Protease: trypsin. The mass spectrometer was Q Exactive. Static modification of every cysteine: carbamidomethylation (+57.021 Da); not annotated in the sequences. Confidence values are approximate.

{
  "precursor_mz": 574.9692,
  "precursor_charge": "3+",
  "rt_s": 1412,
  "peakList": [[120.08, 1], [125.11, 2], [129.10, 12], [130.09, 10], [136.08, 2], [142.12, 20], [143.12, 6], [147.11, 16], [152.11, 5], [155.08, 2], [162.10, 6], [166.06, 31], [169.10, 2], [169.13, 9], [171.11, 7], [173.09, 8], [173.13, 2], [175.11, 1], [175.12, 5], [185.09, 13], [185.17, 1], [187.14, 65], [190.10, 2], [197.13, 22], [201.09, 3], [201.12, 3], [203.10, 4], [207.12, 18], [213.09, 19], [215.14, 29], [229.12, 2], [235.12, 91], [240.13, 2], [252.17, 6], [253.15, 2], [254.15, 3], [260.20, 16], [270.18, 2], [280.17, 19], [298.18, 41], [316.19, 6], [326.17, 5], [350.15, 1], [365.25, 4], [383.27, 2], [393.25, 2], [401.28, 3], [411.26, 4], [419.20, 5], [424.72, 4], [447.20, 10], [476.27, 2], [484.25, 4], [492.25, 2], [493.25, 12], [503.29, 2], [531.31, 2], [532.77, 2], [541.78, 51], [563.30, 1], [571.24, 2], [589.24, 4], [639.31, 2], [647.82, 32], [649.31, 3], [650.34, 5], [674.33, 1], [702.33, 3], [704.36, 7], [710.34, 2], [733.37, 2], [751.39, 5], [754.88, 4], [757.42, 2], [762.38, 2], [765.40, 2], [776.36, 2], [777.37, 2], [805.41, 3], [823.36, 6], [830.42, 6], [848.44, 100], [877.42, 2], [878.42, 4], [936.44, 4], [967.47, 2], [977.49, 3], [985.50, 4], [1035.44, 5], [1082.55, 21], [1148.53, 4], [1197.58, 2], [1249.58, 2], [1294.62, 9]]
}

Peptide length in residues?
It contains 16 residues.

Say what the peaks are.
848.44 is y8; 235.12 is internal PH; 187.14 is a2; 541.78 is y10(2+); 298.18 is b3-18; 647.82 is y12(2+); 215.14 is b2; 197.13 is b2-18; 1082.55 is y10; 213.09 is internal PD; 207.12 is internal PH-28; 147.11 is y1; 260.20 is y2; 185.09 is internal PD-28; 493.25 is y9(2+); 129.10 is y1-18; 447.20 is internal PDPH; 130.09 is y1-17; 1294.62 is y12; 704.36 is y13(2+); 830.42 is y8-18; 316.19 is b3; 751.39 is y7; 650.34 is y6; 326.17 is internal LPD; 484.25 is y9-18(2+); 424.72 is y8(2+); 985.50 is y9; 589.24 is internal PTSSSE; 411.26 is b4-18; 203.10 is internal TT; 754.88 is y14(2+); 805.41 is y15(2+); 532.77 is y10-18(2+); 476.27 is y4; 1197.58 is y11; 733.37 is y7-18; 175.11 is internal TT-28; 350.15 is internal DPH; 563.30 is y5

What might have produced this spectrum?
ITTLPDPHPTSSSELK
Reliability: confident

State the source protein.
Lipoprotein (MXAN_6537, Q1CY64), residues 197 to 212.

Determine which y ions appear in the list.
y1, y2, y4, y5, y6, y7, y8, y9, y10, y11, y12, y13, y14 and y15.

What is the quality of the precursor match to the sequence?
The expected m/z is 574.9685, making the error +1.3 ppm.

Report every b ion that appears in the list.
b2 and b3.